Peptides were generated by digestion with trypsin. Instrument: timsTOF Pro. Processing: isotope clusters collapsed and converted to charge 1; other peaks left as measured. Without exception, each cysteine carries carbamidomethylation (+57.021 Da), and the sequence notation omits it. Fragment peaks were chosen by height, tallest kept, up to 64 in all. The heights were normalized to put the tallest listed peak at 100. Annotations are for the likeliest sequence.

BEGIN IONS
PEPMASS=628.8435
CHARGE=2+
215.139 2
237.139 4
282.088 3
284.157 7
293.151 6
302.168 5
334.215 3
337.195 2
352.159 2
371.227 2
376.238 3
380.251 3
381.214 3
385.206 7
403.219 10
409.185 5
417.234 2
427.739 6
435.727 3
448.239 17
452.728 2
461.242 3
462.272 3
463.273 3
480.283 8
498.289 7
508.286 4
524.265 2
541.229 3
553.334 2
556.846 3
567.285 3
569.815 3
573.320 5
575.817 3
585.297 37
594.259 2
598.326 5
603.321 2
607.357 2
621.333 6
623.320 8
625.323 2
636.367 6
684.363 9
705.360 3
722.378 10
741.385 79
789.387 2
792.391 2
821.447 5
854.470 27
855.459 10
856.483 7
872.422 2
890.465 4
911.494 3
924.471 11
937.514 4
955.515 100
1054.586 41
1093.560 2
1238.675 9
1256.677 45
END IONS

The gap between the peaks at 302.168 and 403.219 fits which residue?
Spacing 101.051 -> threonine (T), residue mass 101.048.

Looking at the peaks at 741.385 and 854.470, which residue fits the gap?
The gap equals 113.085 and corresponds to leucine or isoleucine (L/I), which has a residue mass of 113.084.

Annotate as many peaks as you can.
{"internal-TL": 215.139, "b3-18": 284.157, "b3": 302.168, "internal-VHD": 352.159, "internal-VTLG": 371.227, "b4-18": 385.206, "b4": 403.219, "internal-GVHD": 409.185, "y8^2+": 427.739, "y4": 448.239, "b5-18": 498.289, "y5-18": 567.285, "b6": 573.320, "y5": 585.297, "y6": 684.363, "y7": 741.385, "y8": 854.470, "b9": 924.471, "y9-18": 937.514, "y9": 955.515, "y10": 1054.586, "precursor": 1256.677}

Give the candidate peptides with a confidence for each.
TTVTLGVHDVSK [0.99]

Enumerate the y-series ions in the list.
y4, y5, y6, y7, y8, y9 and y10.

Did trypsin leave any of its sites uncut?
Count: 0.

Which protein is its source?
Mast cell protease 1 (Mcpt1, P09650), residues 71 to 82.

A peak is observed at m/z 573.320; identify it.
It is b6 at m/z 573.320: the first 6 residues (TTVTLG), charge 1+.